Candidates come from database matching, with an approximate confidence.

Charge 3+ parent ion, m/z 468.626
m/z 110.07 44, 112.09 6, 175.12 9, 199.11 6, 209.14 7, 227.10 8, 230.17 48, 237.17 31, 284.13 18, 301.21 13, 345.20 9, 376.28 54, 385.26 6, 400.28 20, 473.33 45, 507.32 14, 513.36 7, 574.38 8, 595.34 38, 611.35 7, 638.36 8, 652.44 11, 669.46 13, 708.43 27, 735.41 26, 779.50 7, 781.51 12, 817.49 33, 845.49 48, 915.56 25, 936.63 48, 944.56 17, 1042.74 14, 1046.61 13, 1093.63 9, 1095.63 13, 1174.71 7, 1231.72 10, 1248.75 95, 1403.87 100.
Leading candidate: (tmt)-AVLRPMMK(tmt), probability 0.99
Mods: a TMT 6/10/11-plex tag on the N-terminus and a TMT 6/10/11-plex tag on K8
Intensity explained: 34%
Backbone bonds with an ion: 7 of 7
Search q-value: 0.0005
Taxon: Cupriavidus necator
Measured neutral mass: 1402.856 Da
Stretches of unproven order: none
Peaks accounted for:
ion	m/z
y1	376.28
y2	507.32
y3	638.36
y4	735.41
b1	301.21
b2	400.28
b3	513.36
b4	669.46
b4-NH3	652.44
parent	1403.87
imm R-NH3	112.09
cleaved tag	230.17

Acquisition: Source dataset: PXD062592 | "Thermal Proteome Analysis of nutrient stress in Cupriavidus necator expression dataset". Sample source (organism): Cupriavidus necator H16. The sample: strain: H16; material: cells. Enzyme used for proteolysis: trypsin. The data come from Q Exactive. The software merged each recognised isotope cluster into one peak at charge 1.